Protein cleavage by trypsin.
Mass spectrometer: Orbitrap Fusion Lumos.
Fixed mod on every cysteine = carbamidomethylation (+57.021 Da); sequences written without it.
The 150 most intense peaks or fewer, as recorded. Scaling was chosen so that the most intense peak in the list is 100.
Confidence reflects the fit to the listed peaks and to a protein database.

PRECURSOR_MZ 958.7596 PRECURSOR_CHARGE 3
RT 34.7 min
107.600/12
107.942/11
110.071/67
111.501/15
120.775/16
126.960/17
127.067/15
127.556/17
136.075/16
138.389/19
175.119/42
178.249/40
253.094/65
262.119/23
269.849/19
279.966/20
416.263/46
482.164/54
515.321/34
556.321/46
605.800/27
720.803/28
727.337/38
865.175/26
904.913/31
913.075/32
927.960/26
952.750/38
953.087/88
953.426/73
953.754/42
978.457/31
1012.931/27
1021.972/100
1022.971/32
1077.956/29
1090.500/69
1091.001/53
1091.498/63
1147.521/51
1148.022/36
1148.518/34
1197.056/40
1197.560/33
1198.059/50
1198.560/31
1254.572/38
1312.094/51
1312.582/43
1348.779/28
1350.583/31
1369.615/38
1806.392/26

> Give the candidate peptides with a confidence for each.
{"HDNDVNHSFNIENEMNNYRDQLR": "99%"}

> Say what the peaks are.
175.12: y1 | 416.26: y3 | 978.46: y15^2+ | 1021.97: y16^2+ | 1090.50: y17^2+ | 1147.52: y18^2+ | 1197.06: y19^2+ | 1254.57: y20^2+ | 913.08: y22^3+ | 253.09: b2 | 482.16: b4 | 1350.58: b22^2+ | 952.75: parent-18^3+ | 953.09: parent-17^3+ | 262.12: int FN | 110.07: imm(H) | 136.08: imm(Y) | 953.43: parent-17^3+ M+1 | 953.75: parent-17^3+ M+2 | 1091.00: y17^2+ M+1 | 1091.50: y17^2+ M+2 | 1148.02: y18^2+ M+1 | 1148.52: y18^2+ M+2 | 1197.56: y19^2+ M+1 | 1198.06: y19^2+ M+2 | 1198.56: y19^2+ M+3